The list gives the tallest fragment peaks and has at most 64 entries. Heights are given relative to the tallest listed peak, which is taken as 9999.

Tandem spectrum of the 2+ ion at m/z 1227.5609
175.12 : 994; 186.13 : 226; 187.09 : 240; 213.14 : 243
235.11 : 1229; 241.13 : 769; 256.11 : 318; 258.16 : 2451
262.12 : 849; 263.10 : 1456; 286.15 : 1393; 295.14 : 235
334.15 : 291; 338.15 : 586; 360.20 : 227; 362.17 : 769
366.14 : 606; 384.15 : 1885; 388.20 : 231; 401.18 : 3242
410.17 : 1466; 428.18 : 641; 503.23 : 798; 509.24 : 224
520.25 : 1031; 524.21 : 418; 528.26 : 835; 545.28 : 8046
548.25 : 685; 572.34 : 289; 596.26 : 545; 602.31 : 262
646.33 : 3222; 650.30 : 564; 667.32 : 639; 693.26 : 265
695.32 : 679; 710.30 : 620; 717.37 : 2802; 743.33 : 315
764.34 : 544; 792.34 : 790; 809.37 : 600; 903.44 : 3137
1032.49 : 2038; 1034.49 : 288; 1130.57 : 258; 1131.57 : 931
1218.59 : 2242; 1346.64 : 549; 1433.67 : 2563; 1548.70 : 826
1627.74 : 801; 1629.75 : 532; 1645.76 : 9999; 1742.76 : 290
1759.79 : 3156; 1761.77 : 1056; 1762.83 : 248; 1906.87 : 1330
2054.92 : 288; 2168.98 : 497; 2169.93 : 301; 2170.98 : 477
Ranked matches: {"WVDFFNPDSQSVEWATPWSR": "high, 99%"}
Formula: C115H152N28O33 | Explained intensity: 82% | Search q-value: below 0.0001
What each peak is: 175.12 is y1, 235.11 is int DF-CO, 258.16 is a2, 262.12 is int FN, 263.10 is int DF, 286.15 is b2, 295.14 is int FF, 362.17 is int VDF, 401.18 is b3, 410.17 is int DFF, 428.18 is int PDSQ, 509.24 is int VDFF, 520.25 is a4, 528.26 is y4-NH3, 545.28 is y4, 548.25 is b4, 646.33 is y5, 667.32 is a5, 695.32 is b5, 717.37 is y6, 792.34 is b6-NH3, 809.37 is b6, 903.44 is y7, 1032.49 is y8, 1131.57 is y9, 1218.59 is y10, 1346.64 is y11, 1433.67 is y12, 1548.70 is y13, 1627.74 is y14-H2O, 1645.76 is y14, 1742.76 is y15-NH3, 1759.79 is y15, 1906.87 is y16, 2168.98 is y18

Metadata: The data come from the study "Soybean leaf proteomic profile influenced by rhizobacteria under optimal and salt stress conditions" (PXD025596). Organism: Glycine max. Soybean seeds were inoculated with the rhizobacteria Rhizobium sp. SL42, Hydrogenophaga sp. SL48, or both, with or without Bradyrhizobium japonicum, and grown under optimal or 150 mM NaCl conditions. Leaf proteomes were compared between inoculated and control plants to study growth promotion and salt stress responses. The sample: material: leaf; setting: growth chamber, vermiculite; time: 28 days after planting. Digestion enzyme: trypsin. Spectra were acquired on Q Exactive HF.